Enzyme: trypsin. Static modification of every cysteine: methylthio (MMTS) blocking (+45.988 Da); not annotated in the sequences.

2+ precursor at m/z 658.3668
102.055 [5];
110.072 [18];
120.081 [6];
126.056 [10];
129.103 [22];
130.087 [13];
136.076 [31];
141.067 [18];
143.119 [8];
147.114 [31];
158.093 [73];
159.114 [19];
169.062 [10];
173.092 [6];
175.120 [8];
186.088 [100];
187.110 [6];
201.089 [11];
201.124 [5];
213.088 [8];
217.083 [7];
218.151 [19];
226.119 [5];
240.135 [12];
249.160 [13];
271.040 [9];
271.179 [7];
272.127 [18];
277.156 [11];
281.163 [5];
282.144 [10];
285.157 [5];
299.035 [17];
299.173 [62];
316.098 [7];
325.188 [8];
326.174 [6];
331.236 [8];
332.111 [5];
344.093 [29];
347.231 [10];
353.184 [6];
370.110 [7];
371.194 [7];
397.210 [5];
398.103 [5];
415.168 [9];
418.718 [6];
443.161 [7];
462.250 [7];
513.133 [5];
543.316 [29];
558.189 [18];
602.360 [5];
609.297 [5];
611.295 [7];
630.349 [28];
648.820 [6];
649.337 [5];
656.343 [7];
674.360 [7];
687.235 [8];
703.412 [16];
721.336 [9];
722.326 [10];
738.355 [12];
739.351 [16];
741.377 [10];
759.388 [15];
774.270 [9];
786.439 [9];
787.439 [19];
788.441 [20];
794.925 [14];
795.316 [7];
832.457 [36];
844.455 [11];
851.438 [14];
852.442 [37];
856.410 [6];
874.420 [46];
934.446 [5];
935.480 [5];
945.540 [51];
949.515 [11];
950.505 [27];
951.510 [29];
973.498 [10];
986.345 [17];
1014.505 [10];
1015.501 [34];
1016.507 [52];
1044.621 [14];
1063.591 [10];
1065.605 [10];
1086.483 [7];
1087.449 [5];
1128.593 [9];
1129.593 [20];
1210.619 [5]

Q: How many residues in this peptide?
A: Residue count: 12.

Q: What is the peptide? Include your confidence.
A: EAAVIETQLVSR - 0.99

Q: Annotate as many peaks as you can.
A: 175.120 -> y1, 602.360 -> y5, 703.412 -> y6, 832.457 -> y7, 945.540 -> y8, 1044.621 -> y9, 201.089 -> b2, 272.127 -> b3, 371.194 -> b4, 158.093 -> y1-17, 353.184 -> b4-18, 102.055 -> a1, 173.092 -> a2

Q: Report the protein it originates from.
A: Exocyst complex component SEC3 (SEC3, P33332), residues 984 to 995.

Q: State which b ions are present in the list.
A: b2, b3 and b4.